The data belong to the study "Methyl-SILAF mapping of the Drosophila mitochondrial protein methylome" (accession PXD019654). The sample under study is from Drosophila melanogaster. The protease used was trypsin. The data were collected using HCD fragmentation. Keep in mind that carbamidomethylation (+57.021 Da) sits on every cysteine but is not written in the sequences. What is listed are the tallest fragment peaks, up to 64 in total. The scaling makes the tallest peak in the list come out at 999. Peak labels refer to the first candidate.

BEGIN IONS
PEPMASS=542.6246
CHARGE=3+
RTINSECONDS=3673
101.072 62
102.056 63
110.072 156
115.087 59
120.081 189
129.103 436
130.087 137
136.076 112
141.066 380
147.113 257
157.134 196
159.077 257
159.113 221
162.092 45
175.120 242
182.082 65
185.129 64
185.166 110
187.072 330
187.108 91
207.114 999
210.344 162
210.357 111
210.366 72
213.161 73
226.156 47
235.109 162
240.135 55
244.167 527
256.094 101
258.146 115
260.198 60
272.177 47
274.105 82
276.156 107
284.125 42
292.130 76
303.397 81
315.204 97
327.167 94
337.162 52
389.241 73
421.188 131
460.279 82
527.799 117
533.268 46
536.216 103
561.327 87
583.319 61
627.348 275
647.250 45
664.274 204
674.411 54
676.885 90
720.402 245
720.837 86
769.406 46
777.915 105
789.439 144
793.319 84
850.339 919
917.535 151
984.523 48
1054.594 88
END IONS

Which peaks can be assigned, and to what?
y1 +K = 147.11, y2 +E = 276.16, y3 +L = 389.24, y4 +A = 460.28, y5 +T = 561.33, y6 +I = 674.41, y7 +D = 789.44, y8 +K = 917.54, y9 +H = 1054.59, y9++ = 527.80, y11++ +AQ = 627.35, y12++ +V = 676.89, y13++ +S = 720.40, y14++ +D = 777.92, b2 +AD = 187.07, b3 +S = 274.11, b10++ = 533.27, y1-H2O = 129.10, y1-NH3 = 130.09, y2-H2O = 258.15, y10-NH3++ = 583.32, y14-NH3++ = 769.41, b3-H2O = 256.09, a2 = 159.08, internal AQH = 337.16, imm Q = 101.07, imm E = 102.06, imm H = 110.07

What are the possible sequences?
1. ADSVAQHKDITALEK - confident

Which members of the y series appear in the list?
y1, y2, y3, y4, y5, y6, y7, y8, y9, y11, y12, y13 and y14.

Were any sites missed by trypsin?
1 skipped, after K8.

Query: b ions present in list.
b2, b3 and b10.